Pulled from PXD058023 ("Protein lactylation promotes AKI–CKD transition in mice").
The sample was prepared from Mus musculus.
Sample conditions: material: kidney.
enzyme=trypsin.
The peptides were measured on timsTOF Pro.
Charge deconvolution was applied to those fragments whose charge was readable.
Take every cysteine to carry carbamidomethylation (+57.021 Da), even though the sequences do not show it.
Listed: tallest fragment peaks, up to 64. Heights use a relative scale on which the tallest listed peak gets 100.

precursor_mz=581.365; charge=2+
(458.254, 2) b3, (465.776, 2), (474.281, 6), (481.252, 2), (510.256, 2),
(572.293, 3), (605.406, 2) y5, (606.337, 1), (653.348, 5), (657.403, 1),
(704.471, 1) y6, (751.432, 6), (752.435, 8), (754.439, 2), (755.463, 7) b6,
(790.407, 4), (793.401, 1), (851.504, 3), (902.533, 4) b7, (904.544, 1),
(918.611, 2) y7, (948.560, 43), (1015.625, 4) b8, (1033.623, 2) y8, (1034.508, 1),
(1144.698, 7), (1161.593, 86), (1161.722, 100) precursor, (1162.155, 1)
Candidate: KDK(hib)VVVFLK
Chance of being right: 0.35
Could also be: K(hib)DKVVVFLK (0.05); something unlisted (0.60)
Observed mass: 1160.715 Da